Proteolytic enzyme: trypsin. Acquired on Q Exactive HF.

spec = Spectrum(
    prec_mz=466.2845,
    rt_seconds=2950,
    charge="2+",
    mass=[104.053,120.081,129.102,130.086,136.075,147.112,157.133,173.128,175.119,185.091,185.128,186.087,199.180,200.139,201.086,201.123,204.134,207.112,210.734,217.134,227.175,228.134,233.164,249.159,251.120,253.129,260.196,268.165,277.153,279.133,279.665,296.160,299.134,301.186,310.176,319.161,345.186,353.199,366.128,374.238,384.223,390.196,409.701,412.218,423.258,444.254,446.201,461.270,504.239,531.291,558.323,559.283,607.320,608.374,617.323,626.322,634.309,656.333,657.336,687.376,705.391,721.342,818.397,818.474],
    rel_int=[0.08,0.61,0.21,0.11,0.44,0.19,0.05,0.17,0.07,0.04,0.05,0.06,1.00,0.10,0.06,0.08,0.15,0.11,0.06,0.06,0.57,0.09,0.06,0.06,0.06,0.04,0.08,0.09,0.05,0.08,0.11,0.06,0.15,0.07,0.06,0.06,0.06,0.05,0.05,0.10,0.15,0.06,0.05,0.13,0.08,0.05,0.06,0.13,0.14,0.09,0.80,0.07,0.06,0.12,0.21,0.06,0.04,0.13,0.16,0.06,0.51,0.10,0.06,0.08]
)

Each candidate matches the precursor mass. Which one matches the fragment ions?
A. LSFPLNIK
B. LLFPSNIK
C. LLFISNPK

B. Per candidate, the matched b and y ions number 6 for A, 10 for B and 8 for C.

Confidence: confident
Peaks accounted for:
120.081  imm F
129.102  y1-H2O
130.086  y1-NH3
147.112  y1
185.091  internal-PS
199.180  a2
200.139  internal-NI-CO
227.175  b2
228.134  internal-NI
260.196  y2
279.665  y5 2+
299.134  internal-PSN
353.199  y6 2+
374.238  b3
412.218  internal-PSNI
446.201  internal-FPSN
461.270  y4
558.323  b5
687.376  y6-H2O
705.391  y6
818.474  y7